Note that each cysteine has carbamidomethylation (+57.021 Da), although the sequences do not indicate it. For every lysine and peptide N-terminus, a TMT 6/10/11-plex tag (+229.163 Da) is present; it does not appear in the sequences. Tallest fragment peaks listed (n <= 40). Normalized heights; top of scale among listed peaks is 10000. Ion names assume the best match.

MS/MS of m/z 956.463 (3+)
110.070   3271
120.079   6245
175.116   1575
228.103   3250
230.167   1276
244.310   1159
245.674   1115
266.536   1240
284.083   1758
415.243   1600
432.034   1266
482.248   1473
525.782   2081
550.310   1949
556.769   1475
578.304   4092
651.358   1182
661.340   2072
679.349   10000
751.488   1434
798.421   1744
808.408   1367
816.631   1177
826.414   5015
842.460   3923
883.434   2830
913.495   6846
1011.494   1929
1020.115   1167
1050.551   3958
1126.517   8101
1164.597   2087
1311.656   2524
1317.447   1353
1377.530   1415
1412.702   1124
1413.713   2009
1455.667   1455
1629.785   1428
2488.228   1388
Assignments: 679.35: b5, 1126.52: b9, 913.50: y9, 120.08: imm(F), 826.41: b6, 578.30: b4, 1050.55: y10, 842.46: y8, 110.07: imm(H), 883.43: b7, 1311.66: y12, 1164.60: y11, 525.78: y10++, 661.34: b5-H2O, 550.31: a4, 1011.49: b8, 798.42: a6, 415.24: b3, 175.12: y1, 1455.67: b12, 808.41: b6-H2O, 230.17: cleaved tag, 651.36: a5, 1412.70: y13
Possible identities:
- GAGYTFGQDISETFNHAN[Ammonia-loss]GLTLVSR [fair]
Precursor neutral mass: 2866.367 Da

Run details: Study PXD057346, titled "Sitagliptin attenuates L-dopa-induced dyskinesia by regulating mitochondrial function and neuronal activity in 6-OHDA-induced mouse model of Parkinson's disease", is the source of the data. The sample derives from Mus musculus. Sample details: run type: fraction series; material: striatum; mixed conditions: vehicle + L-dopa and sitagliptin + L-dopa; fraction: fraction 01. Cleaved with trypsin. The peptide ions were fragmented by HCD; the mass spectrometer was Orbitrap Exploris 240.